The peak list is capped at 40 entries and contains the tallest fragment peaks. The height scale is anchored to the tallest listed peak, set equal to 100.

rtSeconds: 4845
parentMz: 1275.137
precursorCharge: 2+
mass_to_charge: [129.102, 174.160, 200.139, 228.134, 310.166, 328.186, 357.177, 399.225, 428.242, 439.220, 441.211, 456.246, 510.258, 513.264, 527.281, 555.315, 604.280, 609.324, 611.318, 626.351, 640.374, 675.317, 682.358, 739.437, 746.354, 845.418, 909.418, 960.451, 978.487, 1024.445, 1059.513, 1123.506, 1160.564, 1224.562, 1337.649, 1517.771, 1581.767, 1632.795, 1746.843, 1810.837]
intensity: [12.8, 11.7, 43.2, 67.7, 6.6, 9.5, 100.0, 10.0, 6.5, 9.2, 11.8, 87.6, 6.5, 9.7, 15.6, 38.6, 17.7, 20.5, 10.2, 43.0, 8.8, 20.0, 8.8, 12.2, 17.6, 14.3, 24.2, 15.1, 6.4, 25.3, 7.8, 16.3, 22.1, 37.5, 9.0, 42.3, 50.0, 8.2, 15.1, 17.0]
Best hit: NIEVVAINDPFITVDYAAYM(ox)FK
Match probability: 99%
Molecular formula: C119H177N25O35S; Theoretical neutral mass: 2548.2560 Da; Explained intensity: 91%; Cleavages seen: 15 of 21; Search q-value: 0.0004; Precursor neutral mass: 2548.259 Da; Residues whose order the peaks leave open: N1-I2, N8-D9, P10-F11, Y19-K22
Explained peaks:
- 129.102: y1-H2O
- 200.139: a2
- 228.134: b2
- 328.186: internal-EVV
- 357.177: b3
- 399.225: internal-EVVA
- 439.220: b4-NH3
- 456.246: b4
- 555.315: b5
- 604.280: y4
- 609.324: b6-NH3
- 611.318: y5-CH4SO
- 626.351: b6
- 675.317: y5
- 682.358: y6-CH4SO
- 739.437: b7
- 746.354: y6
- 845.418: y7-CH4SO
- 909.418: y7
- 960.451: y8-CH4SO
- 1024.445: y8
- 1059.513: y9-CH4SO
- 1123.506: y9
- 1160.564: y10-CH4SO
- 1224.562: y10
- 1337.649: y11
- 1517.771: y13-CH4SO
- 1581.767: y13
- 1632.795: y14-CH4SO
- 1746.843: y15-CH4SO
- 1810.837: y15

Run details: The proteins were cleaved with trypsin.